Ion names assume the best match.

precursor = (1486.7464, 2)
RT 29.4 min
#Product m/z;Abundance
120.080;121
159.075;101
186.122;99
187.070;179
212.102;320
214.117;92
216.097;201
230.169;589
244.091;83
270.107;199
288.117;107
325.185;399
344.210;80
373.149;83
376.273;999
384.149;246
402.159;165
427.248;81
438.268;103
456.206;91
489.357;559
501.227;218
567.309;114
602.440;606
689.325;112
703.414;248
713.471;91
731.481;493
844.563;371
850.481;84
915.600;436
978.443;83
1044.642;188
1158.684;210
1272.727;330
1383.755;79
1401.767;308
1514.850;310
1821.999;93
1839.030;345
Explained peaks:
y1 +K(+229.16) 376.27
y2 +L 489.36
y3 +L 602.44
y4 +E 731.48
y5 +L 844.56
y6 +A 915.60
y7 +E 1044.64
y8 +N 1158.68
y9 +N 1272.73
y10 +E 1401.77
y11 +L 1514.85
y14 +PNI 1839.03
b2 +DA 187.07
b3 +T 288.12
b4 +N 402.16
b5 +V 501.23
y4-H2O 713.47
y10-H2O 1383.76
y14-NH3 1822.00
b3-H2O 270.11
b4-H2O 384.15
a2 159.08
NV-CO internal 186.12
PN internal 212.10
NV internal 214.12
TN internal 216.10
EN internal 244.09
PNI internal 325.19
ALEL internal 427.25
PNIL internal 438.27
PNILE internal 567.31
F immonium 120.08
cleaved tag 230.17
Ranked matches:
1. DATNVGDEGGFAPNILENNEALELLK(+229.16)	high, 99%
Mods: a TMT 6/10/11-plex tag on K26
Mass error: -6.6 ppm
Explained intensity: 92%
Bonds covered: 16 of 25
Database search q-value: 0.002
Neutral mass: 2971.478 Da
Order not fixed by the main ion series: D1-A2, G6-A12, P13-I15

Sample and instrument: Digestion was done with trypsin. Fragmentation type: HCD.